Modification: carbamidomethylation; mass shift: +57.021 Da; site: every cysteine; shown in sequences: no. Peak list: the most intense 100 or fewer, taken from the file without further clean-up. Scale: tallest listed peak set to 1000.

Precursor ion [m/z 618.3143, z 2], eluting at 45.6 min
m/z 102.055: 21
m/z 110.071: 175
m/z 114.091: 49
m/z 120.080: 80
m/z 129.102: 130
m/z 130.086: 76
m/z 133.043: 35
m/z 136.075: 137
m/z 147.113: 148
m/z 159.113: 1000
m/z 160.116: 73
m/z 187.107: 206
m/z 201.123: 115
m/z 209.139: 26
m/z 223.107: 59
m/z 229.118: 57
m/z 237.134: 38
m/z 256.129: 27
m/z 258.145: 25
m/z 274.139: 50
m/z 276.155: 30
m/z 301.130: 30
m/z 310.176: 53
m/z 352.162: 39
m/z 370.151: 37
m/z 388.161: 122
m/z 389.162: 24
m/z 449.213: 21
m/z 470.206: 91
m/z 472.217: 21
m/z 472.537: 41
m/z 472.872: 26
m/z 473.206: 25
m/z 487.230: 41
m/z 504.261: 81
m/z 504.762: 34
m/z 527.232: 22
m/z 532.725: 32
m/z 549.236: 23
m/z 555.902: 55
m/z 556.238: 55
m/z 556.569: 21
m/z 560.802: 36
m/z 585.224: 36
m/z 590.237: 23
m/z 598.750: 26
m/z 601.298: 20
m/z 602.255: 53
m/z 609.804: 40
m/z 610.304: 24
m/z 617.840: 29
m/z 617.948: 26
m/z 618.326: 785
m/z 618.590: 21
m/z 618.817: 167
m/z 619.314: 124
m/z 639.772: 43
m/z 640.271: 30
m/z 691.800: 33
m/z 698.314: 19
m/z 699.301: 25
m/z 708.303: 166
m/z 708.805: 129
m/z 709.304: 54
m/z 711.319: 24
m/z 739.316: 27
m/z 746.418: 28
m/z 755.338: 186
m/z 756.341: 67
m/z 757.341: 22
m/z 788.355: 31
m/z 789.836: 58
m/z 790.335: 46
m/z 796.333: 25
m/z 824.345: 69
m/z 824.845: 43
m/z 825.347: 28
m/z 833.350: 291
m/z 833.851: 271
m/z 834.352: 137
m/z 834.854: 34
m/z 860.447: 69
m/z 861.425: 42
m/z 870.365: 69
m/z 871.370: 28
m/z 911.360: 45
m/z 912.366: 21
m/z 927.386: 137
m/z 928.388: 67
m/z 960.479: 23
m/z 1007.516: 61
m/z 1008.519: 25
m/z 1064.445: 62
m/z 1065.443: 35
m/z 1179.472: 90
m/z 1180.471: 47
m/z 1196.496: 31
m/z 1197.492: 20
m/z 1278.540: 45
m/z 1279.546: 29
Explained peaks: y1 +K (147.113); y2 +E (276.155); y7 (860.447); y8 +F (1007.516); y8^2 (504.261); y9^2 +L (560.802); b2 +DL (229.118); b8 (960.479); y1-H2O (129.102); y1-NH3 (130.086); y2-H2O (258.145); b4-H2O (472.217); b4-NH3 (473.206); b5-NH3 (601.298); a2 (201.123); p-NH3^2 (609.804); imm(E) (102.055); imm(F) (120.080); y8^2+i (504.762); p-NH3^2+i (610.304); y8+i (1008.519)
Candidate sequences: {"DLFNKENVEK": 0.99}
Mods: none
Calculated mass: 1234.6194 Da
Intensity explained: 15%
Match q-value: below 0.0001

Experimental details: Protein cleavage by trypsin. Peptides were fragmented with HCD and the spectra were recorded on Orbitrap Exploris 480.